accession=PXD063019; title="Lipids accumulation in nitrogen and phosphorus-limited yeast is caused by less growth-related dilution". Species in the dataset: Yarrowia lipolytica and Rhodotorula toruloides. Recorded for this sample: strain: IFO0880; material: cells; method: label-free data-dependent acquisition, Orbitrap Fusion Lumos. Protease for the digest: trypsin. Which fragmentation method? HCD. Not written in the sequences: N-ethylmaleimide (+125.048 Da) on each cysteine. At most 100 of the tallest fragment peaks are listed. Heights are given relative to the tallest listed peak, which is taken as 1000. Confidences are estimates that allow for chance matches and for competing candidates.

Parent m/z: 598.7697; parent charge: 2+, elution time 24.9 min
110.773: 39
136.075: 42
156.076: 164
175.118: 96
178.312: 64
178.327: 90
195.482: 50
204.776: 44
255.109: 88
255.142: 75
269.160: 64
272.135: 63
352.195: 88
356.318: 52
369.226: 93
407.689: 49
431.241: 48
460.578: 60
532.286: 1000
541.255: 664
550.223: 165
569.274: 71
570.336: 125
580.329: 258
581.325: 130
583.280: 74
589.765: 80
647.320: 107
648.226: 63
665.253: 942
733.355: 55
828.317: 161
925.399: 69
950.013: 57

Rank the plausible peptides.
- DRYDDYPPR (high)

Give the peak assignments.
532.286: y4, 665.253: b5, 541.255: y8(2+), 550.223: b4, 828.317: b6, 647.320: y5, 175.118: y1, 369.226: y3, 255.109: b2-NH3, 352.195: y3-NH3, 589.765: parent-H2O(2+), 255.142: y2-NH3, 925.399: y7, 648.226: b5-NH3, 272.135: b2, 136.075: imm. Y

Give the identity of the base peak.
The annotation at m/z 532.286 is y4, which stands for the last 4 residues (YPPR), charge 1+.